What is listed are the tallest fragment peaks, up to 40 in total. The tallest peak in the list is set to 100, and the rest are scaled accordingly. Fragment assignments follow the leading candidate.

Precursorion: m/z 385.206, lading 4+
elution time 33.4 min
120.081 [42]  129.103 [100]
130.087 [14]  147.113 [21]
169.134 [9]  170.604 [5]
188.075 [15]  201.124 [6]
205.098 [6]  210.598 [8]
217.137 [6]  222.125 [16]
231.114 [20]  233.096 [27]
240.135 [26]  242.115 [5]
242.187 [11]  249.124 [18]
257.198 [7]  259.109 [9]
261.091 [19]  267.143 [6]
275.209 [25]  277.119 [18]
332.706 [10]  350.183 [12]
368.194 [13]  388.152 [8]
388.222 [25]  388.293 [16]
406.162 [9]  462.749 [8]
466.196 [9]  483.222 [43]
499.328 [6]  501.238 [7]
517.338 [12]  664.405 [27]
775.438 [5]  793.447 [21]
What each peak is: immonium F = 120.081, y1-H2O = 129.103, y1-NH3 = 130.087, y1 = 147.113, internal ME-CO = 233.096, b2-H2O = 240.135, b4-H2O(2+) = 242.115, internal IK = 242.187, internal EF-CO = 249.124, y2-H2O = 257.198, internal EF-H2O = 259.109, internal ME = 261.091, y2 = 275.209, internal EF = 277.119, y5(2+) = 332.706, b3-H2O = 368.194, internal EFE-H2O = 388.152, y6-H2O(2+) = 388.222, y3 = 388.293, internal EFE = 406.162, y7(2+) = 462.749, b4-H2O = 483.222, y4-H2O = 499.328, y4 = 517.338, y5 = 664.405, y6-H2O = 775.438, y6 = 793.447
Rank 1: EKQDLMEFEIKK
Confidence: secure, 99%
Modified residues: none; Calculated mass: 1536.7858 Da; Share of listed intensity explained: 81%; Backbone bonds with an ion: 7 of 11; From protein: PH domain-containing protein DDB_G0275795 (DDB_G0275795, Q1ZXL0); Order taken from the database: E1-L5

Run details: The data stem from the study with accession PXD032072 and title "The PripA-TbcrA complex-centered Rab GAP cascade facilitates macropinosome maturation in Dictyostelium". Sample from Dictyostelium discoideum. Enzyme used for proteolysis: trypsin. Fragmentation by HCD; spectra measured on Q Exactive.